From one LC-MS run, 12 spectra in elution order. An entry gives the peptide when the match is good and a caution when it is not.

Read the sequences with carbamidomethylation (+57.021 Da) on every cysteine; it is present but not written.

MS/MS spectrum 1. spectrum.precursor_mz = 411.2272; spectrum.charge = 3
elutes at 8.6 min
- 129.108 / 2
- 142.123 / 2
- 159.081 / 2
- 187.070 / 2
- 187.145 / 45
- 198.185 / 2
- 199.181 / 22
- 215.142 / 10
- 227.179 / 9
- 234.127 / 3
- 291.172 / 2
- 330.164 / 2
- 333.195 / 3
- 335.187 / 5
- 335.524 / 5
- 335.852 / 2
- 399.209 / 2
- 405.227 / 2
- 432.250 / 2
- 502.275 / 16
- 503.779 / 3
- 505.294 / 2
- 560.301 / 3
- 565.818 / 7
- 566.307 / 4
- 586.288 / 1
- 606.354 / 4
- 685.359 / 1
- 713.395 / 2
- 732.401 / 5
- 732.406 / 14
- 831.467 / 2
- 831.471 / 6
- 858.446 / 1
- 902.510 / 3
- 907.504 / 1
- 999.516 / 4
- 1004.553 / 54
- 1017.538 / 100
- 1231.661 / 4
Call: TIDAVGDKVSAR
Probability: 99%
Molecular formula: C51H90N16O19
Calculated mass: 1230.6568 Da
Intensity explained: 52%
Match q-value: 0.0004
Peak labels: y10 (1017.54) | a2 (187.15) | b2 (215.14) | y11^2 (565.82) | y7 (732.40) | p (1231.66) | y10-H2O (999.52) | y9 (902.51) | b3 (330.16) | y4 (432.25) | p-H2O^3 (405.23) | y8 (831.47) | internal DA (187.07)

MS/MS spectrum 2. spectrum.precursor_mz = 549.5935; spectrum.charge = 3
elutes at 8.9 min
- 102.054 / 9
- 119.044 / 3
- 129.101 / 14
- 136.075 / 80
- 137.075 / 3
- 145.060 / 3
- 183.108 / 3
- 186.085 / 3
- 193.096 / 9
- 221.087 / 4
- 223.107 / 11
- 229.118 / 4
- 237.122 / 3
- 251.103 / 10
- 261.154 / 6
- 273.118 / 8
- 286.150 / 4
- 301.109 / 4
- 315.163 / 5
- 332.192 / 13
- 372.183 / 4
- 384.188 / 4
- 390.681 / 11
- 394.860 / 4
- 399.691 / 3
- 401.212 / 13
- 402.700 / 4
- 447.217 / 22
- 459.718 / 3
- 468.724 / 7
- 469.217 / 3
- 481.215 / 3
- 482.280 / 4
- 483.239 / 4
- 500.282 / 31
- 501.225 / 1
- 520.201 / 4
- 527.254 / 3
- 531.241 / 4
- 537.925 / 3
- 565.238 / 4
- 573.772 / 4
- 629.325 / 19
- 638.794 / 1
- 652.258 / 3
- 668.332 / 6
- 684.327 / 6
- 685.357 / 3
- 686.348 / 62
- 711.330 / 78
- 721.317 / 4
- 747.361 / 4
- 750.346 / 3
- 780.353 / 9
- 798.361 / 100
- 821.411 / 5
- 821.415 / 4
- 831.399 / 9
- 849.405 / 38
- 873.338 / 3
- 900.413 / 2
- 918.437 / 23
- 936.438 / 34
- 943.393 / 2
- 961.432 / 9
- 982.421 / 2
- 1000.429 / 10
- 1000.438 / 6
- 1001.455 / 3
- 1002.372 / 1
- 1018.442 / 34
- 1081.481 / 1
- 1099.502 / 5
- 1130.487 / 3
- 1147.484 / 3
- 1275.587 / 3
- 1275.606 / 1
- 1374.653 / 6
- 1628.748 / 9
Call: KSGQVEGYSYTDANK
Probability: 99%
Molecular formula: C70H107N19O27
Calculated mass: 1645.7584 Da
Intensity explained: 84%
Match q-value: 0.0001
Peak labels: y7 (798.36) | Y immonium (136.08) | y6 (711.33) | b7 (686.35) | b8 (849.41) | b9 (936.44) | y9 (1018.44) | b5 (500.28) | b9-H2O (918.44) | y4 (447.22) | b6 (629.33) | y1-H2O (129.10) | b4 (401.21) | y3 (332.19) | internal YS-CO (223.11) | y7-H2O^2 (390.68) | internal YS (251.10) | E immonium (102.05) | y8 (961.43) | y7-H2O (780.35) | b8-H2O (831.40) | internal SGQ (273.12) | b9^2 (468.72) | y2 (261.15) | y9-H2O (1000.44) | b7-H2O (668.33) | b6^2 (315.16) | a8 (821.41) | b10 (1099.50) | internal VE (229.12) | b4-NH3 (384.19) | y10-H2O^2 (565.24) | y5-NH3 (531.24) | b9-H2O^2 (459.72) | y8^2 (481.22) | internal SG (145.06) | internal GQ (186.09) | y7^2 (399.69) | y10 (1147.48) | b10-H2O (1081.48)

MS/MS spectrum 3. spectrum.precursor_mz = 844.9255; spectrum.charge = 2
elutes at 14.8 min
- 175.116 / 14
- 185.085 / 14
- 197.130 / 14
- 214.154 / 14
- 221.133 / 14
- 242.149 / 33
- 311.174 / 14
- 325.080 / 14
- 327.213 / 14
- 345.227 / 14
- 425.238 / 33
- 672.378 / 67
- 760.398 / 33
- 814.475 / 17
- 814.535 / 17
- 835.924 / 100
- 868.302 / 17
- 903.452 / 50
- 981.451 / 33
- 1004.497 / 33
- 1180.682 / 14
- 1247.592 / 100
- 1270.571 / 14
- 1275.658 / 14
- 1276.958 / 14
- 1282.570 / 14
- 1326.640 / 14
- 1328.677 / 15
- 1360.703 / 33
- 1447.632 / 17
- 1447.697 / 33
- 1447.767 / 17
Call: QLSIDQTGSSPTEVAR
Probability: 90%
Molecular formula: C69H117N21O28
Calculated mass: 1687.8377 Da
Intensity explained: 62%
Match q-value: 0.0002
Peak labels: p-H2O^2 (835.92) | y12 (1247.59) | y6 (672.38) | y9 (903.45) | b2 (242.15) | b4-NH3 (425.24) | y10 (1004.50) | y14 (1447.70) | y1 (175.12) | a2 (214.15) | b3-H2O (311.17) | y3-H2O (327.21) | y3 (345.23) | b13-H2O (1326.64)

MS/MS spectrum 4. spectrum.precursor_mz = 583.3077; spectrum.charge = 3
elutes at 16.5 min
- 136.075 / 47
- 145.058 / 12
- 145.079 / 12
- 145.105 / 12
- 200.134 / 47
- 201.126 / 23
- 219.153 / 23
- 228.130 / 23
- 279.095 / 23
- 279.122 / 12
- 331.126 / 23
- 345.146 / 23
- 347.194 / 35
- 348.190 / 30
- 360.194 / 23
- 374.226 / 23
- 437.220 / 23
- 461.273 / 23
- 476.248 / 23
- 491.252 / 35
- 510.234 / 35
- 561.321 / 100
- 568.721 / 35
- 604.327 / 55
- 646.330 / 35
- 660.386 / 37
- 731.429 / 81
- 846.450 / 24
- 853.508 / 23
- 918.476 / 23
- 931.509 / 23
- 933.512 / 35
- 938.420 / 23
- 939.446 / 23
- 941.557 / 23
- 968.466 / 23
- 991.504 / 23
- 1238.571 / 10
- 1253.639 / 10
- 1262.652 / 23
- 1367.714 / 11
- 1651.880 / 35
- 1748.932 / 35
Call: SGADKVSIGSDAVTIAEK
Probability: 90%
Molecular formula: C73H126N20O29
Calculated mass: 1746.9000 Da
Intensity explained: 25%
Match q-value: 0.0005
Peak labels: y5 (561.32) | y7 (731.43) | y6 (660.39) | y3 (347.19) | y8 (846.45) | b4 (331.13) | b2 (145.06)

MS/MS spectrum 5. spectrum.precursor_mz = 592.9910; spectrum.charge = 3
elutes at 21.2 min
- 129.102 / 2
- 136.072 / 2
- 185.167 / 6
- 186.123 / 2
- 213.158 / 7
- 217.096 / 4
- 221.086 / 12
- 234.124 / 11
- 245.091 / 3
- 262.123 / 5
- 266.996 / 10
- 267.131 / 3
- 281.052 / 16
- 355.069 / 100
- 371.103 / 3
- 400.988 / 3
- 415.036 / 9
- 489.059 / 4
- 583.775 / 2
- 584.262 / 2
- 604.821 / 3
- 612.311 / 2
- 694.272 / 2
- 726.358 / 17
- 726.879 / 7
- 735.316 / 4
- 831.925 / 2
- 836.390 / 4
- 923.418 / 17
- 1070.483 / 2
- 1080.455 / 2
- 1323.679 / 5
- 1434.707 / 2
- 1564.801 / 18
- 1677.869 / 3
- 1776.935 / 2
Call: VLIQDSTLELNYGRR
Probability: 90%
Molecular formula: C77H129N23O25
Calculated mass: 1775.9530 Da
Intensity explained: 21%
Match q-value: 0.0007
Peak labels: y13 (1564.80) | y12^2 (726.36) | b2 (213.16) | a2 (185.17) | y11 (1323.68) | y10^2 (604.82) | y14 (1677.87) | Y immonium (136.07) | y12-NH3 (1434.71)

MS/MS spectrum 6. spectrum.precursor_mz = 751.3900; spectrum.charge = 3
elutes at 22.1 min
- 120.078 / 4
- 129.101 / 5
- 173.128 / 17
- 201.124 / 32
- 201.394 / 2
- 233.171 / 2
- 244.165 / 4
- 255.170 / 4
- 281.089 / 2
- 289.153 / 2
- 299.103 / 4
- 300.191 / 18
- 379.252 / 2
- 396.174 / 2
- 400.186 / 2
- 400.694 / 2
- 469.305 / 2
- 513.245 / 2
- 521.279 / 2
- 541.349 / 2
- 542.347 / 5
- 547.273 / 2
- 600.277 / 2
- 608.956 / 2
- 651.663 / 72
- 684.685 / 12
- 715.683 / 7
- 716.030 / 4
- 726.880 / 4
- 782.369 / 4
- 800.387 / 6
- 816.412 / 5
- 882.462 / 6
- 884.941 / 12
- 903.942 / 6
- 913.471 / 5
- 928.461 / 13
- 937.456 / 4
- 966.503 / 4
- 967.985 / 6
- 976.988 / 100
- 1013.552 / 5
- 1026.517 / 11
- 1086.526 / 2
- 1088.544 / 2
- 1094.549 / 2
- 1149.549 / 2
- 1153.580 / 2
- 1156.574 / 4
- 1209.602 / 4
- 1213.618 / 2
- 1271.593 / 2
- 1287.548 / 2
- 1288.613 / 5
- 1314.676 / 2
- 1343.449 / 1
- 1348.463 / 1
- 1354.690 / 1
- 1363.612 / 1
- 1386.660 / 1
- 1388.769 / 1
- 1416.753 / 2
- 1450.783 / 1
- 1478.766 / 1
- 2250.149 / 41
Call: SIVPSGASTGIHEALELRDGDK
Probability: 60%
Alternatives: something unlisted (prob. 40%)
Peak labels: y19^2 (976.99) | y19^3 (651.66) | b2 (201.12) | b3 (300.19) | a2 (173.13) | y18^2 (928.46) | y20^3 (684.69) | y17^2 (884.94) | y20^2 (1026.52) | y19-H2O^2 (967.99) | y1-H2O (129.10) | y13^2 (726.88) | internal PSGAS (400.19)

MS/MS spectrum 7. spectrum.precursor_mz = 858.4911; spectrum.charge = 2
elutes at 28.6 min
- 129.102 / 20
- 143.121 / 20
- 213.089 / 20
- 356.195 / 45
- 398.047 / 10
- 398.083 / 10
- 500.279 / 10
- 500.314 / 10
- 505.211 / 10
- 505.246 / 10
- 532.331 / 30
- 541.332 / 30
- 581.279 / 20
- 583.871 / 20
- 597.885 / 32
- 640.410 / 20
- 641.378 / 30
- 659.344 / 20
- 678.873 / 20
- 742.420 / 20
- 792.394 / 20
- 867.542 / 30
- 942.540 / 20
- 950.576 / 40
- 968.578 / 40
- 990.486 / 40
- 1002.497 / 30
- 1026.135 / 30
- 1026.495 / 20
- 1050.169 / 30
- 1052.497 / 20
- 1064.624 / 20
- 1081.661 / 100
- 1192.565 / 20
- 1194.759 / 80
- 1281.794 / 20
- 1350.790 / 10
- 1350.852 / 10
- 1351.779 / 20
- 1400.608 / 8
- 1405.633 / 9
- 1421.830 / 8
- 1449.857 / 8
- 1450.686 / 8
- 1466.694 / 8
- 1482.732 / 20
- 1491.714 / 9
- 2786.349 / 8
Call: ILLKGDNITLISSVET
Probability: 90%
Molecular formula: C76H134N18O26
Calculated mass: 1714.9717 Da
Intensity explained: 40%
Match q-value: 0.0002
Peak labels: b10 (1081.66) | b11 (1194.76) | b9 (968.58) | b9-H2O (950.58) | b11^2 (597.89) | b10-H2O^2 (532.33) | b10^2 (541.33) | b8 (867.54) | b6 (640.41) | b12 (1281.79) | b13-NH3 (1351.78)

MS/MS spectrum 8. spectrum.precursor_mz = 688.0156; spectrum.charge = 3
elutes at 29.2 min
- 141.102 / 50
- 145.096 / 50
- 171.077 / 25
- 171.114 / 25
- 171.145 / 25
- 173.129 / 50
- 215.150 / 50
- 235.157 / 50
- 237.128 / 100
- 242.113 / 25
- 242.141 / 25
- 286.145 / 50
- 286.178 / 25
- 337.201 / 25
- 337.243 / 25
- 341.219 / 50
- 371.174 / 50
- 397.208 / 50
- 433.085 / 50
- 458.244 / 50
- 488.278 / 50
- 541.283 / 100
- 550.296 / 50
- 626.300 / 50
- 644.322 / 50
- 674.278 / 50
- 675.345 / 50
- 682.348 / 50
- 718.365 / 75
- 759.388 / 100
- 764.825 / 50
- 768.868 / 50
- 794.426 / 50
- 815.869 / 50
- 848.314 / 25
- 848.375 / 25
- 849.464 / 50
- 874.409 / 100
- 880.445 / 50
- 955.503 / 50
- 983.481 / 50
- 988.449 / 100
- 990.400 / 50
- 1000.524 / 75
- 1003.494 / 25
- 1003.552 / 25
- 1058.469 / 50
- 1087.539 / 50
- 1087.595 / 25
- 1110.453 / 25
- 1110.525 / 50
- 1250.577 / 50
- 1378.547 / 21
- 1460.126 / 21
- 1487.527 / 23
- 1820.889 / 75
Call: QLTALADVYVNDAFGTAHR
Probability: 90%
Molecular formula: C91H140N26O29
Calculated mass: 2061.0280 Da
Intensity explained: 30%
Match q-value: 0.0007
Peak labels: y5 (541.28) | y7 (759.39) | y8 (874.41) | y9 (988.45) | y17 (1820.89) | b4-NH3 (397.21) | y12^2 (675.35) | p-NH3^3 (682.35) | b8-H2O (794.43) | y10 (1087.54) | y11 (1250.58) | internal LTA (286.18)

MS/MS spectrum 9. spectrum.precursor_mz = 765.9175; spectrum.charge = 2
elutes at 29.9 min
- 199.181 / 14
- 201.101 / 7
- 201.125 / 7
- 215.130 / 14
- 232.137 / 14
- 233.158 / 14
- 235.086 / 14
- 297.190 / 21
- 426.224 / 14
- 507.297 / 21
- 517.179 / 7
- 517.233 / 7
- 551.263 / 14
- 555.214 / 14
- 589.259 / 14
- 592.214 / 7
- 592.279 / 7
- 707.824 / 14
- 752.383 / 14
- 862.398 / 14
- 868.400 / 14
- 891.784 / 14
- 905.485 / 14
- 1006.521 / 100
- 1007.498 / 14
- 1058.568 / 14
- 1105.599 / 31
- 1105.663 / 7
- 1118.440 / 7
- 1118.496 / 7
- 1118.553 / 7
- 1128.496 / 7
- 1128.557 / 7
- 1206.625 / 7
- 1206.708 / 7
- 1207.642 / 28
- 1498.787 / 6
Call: GGPLTVTDANLFLGR
Probability: 90%
Molecular formula: C68H111N19O21
Calculated mass: 1529.8202 Da
Intensity explained: 37%
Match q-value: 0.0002
Peak labels: y9 (1006.52) | y10 (1105.60) | b6-H2O (507.30) | y2 (232.14) | b5 (426.22) | y8 (905.49) | y11 (1206.63)

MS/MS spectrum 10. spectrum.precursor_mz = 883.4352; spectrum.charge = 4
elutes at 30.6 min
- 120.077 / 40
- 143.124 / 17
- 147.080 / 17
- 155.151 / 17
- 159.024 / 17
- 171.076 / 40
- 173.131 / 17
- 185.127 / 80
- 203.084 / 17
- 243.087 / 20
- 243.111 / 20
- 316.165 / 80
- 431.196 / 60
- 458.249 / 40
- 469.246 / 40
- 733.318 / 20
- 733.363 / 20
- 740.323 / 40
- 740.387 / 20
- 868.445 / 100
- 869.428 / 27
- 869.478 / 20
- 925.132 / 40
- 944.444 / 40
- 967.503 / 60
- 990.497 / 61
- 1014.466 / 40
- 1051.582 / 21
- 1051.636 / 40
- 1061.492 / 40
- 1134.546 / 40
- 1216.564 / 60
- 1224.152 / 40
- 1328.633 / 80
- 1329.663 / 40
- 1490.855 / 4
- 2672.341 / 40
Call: AIMDMPVTPYPGEKLPSDYCAVKVPQFSFSR
Probability: 90%
Molecular formula: C160H244N38O46S3
Calculated mass: 3529.7084 Da
Intensity explained: 44%
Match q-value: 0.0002
Peak labels: y7 (868.45) | b2 (185.13) | b3 (316.17) | y26^3 (990.50) | b4 (431.20) | y8 (967.50) | b11 (1216.56) | y24^3 (925.13) | y16^2 (944.44) | y23 (2672.34)

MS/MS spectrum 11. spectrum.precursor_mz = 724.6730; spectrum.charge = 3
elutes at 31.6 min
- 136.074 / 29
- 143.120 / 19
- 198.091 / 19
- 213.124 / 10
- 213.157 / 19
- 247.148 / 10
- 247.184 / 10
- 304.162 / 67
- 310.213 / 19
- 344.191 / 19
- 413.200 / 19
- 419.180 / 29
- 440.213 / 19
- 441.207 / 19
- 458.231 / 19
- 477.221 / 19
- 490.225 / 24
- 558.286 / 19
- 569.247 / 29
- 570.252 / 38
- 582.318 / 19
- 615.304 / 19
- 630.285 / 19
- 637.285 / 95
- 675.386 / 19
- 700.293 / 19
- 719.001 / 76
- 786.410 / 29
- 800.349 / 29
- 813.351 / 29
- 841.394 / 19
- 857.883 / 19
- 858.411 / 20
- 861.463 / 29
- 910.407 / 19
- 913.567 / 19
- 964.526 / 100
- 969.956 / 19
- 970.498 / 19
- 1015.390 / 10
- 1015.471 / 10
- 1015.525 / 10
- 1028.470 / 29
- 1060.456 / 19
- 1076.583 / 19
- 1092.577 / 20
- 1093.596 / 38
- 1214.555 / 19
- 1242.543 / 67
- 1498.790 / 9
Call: QSEIEWGKWDIYFADER
Probability: 99%
Molecular formula: C100H138N24O31
Calculated mass: 2170.9960 Da
Intensity explained: 50%
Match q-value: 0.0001
Peak labels: y5 (637.29) | p-NH3^3 (719.00) | y2 (304.16) | b10-NH3 (1242.54) | b5-NH3 (570.25) | Y immonium (136.07) | y3 (419.18) | b5-H2O (569.25) | y6 (800.35) | b7-NH3 (813.35) | y8 (1028.47) | y4 (490.23) | b4-H2O (440.21) | b4 (458.23) | b10^2 (630.29) | y13^2 (857.88) | y15-H2O^2 (969.96) | y9 (1214.56)

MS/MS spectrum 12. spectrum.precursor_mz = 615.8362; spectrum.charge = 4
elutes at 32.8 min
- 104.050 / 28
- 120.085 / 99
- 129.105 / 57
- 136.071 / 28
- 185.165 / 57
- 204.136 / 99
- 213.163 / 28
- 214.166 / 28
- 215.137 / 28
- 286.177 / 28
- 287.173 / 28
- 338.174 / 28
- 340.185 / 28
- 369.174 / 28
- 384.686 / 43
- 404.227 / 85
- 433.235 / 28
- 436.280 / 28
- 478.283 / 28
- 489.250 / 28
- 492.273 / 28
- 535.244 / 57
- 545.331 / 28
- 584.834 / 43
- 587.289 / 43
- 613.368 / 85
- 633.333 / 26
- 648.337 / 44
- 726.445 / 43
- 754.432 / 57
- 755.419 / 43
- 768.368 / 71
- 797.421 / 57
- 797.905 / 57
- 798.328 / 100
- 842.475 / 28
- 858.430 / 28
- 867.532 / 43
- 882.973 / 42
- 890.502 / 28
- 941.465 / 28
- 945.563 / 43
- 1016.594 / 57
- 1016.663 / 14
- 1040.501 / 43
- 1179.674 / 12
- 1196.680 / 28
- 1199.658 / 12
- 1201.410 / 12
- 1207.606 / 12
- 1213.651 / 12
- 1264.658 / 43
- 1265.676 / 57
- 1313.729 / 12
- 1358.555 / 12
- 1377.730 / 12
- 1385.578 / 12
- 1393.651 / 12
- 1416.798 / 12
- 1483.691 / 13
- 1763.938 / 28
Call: CPIKVVGLSELPKVYELMAEGK
Probability: 90%
Molecular formula: C111H186N26O32S2
Calculated mass: 2459.3168 Da
Intensity explained: 22%
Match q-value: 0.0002
Peak labels: y2 (204.14) | b7 (754.43) | y5 (535.24) | y14^2 (797.42) | y6 (648.34) | y11 (1264.66) | M immonium (104.05) | internal ELP (340.19) | b15^2 (842.48) | b11 (1196.68) | y16 (1763.94) | y12 (1377.73)

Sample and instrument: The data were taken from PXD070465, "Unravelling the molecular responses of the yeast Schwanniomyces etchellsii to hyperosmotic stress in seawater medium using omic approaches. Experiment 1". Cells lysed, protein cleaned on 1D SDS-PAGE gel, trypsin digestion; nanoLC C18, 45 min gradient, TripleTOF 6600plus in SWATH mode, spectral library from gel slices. Experimental condition: organism: Schwanniomyces etchellsii; strain: CECT 11406; material: yeast cells. Protease: trypsin. Measurements were performed with TripleTOF 6600+ as the instrument.